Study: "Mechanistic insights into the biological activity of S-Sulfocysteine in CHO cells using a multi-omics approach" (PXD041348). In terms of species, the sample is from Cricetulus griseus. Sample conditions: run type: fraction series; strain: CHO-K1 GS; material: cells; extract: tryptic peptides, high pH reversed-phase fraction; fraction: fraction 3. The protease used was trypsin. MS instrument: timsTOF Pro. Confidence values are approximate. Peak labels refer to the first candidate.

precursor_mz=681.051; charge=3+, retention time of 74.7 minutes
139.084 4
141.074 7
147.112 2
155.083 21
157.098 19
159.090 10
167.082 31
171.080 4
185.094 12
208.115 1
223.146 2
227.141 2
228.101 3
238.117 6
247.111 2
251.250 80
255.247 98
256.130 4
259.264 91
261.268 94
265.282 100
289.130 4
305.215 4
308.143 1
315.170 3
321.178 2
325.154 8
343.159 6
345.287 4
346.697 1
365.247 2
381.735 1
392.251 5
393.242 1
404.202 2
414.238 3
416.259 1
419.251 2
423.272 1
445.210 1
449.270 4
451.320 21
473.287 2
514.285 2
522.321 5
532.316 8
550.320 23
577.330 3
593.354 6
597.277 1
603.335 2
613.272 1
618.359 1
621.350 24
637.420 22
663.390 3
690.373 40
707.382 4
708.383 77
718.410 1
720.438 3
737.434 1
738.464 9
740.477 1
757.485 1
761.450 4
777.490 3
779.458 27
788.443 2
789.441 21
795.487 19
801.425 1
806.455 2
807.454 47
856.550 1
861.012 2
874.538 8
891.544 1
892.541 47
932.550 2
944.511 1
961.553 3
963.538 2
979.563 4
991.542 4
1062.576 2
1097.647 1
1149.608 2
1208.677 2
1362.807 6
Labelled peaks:
451.320 y1
637.420 y3
738.464 y4
795.487 y5
892.541 y6
979.563 y7
392.251 b1
449.270 b2
550.320 b3
621.350 b4
708.383 b5
807.454 b6
991.542 b8
1062.576 b9
1149.608 b10
777.490 y5-H2O
874.538 y6-H2O
961.553 y7-H2O
788.443 y14-NH3 2+
603.335 b4-H2O
690.373 b5-H2O
789.441 b6-H2O
522.321 a3
593.354 a4
779.458 a6
963.538 a8
238.117 internal-PSA-H2O
256.130 internal-PSA
343.159 internal-PSAS
305.215 tag ion
Matches:
1) (tmtpro)-SGTASVPSASPGTSVK(tmtpro) (0.99)
PTMs: a TMTpro tag on the N-terminus and a TMTpro tag on K16 | Calculated monoisotopic mass: 2040.1348 Da | Intensity explained: 40% | Bond coverage: 13 of 15 | Protein: Dynein light intermediate chain (A0A8C2N2Z5) | Organism: Cricetulus griseus | Precursor neutral mass: 2040.131 Da